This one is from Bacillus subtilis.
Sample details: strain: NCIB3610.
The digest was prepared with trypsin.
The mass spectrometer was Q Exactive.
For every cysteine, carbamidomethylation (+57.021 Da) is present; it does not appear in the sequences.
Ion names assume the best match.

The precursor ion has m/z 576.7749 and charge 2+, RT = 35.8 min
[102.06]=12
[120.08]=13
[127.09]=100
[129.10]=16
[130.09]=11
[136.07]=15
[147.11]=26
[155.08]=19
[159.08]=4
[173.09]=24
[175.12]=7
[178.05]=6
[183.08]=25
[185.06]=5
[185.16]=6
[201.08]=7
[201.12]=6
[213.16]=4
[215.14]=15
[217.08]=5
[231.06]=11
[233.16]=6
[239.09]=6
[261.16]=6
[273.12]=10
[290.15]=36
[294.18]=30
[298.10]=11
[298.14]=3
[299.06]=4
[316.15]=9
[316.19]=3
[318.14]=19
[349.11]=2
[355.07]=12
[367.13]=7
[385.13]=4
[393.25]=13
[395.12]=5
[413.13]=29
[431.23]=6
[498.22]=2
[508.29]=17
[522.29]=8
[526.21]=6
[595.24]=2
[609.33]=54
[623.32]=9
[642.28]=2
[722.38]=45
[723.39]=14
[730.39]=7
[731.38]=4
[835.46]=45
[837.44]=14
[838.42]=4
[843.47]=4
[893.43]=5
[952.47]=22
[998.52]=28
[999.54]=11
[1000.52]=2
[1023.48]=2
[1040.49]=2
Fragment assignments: 102.06 a1; 120.08 Imm-F; 129.10 y1-H2O; 130.09 y1-NH3; 147.11 y1; 173.09 a2; 183.08 b2-H2O; 201.08 b2; 294.18 y2; 298.10 b3-H2O; 298.14 int. DLS-H2O; 316.15 int. DLS; 393.25 y3; 413.13 b4-H2O; 522.29 y4; 526.21 b5-H2O; 609.33 y5; 837.44 y7; 952.47 y8; 1023.48 y9
Candidate: EADDLSEVFK
Estimated confidence: 99%
Lower-ranked matches: none found
Mods: none; Chemical formula: C50H77N11O20; Theoretical neutral mass: 1151.5346 Da; Precursor error: +0.5 ppm; Cleavages seen: 8 of 9; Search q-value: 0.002; Taxon: Bacillus subtilis; Measured neutral mass: 1151.535 Da; Peptide ends: one end was not made by the enzyme; Residues whose order the peaks leave open: D4-L5